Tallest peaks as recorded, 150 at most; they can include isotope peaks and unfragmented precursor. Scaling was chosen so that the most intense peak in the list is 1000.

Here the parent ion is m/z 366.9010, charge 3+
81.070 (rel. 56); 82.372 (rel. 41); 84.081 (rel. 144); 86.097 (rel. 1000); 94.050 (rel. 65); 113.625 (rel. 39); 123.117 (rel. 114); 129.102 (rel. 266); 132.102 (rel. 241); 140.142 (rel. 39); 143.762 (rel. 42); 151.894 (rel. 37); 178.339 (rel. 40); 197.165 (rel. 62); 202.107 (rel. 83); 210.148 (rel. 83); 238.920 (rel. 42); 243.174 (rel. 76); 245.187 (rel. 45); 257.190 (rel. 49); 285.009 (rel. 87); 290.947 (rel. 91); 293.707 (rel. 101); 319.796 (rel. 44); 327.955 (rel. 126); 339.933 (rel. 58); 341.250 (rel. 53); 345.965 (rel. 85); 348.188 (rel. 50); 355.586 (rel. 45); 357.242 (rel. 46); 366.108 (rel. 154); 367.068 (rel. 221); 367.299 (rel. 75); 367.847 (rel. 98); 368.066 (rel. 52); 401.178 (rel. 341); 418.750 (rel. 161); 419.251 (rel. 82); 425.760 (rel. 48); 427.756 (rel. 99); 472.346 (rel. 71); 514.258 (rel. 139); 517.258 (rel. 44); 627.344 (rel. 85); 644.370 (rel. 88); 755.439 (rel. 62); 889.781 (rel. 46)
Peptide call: REDLIKVLL
Certainty: very high, 99%
Formula: C50H91N13O14; Error: +0.3 ppm; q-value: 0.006; Protein match: Patatin-like phospholipase domain-containing protein 4 (PNPLA4, P41247); Stretches of unproven order: R1-D3
Peaks accounted for:
* 86.097 = L/I immonium
* 401.178 = b3
* 132.102 = y1
* 418.750 = b7-H2O²⁺
* 84.081 = K-NH3 immonium
* 514.258 = b4
* 427.756 = b7²⁺
* 627.344 = b5
* 419.251 = b7-H2O²⁺ iso1
* 472.346 = y4
* 755.439 = b6
* 341.250 = y6-NH3²⁺
* 245.187 = y2

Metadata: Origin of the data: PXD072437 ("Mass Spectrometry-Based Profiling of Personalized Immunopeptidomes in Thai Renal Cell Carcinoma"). Sample source (organism): Homo sapiens. The sample: material: kidney tumour tissue; clinical group: renal cell carcinoma; extract: HLA class I immunopeptides (W6/32 immunoprecipitation); fraction: 8. Which protease was used? None; the peptides were measured undigested. Acquisition was done on Q Exactive HF.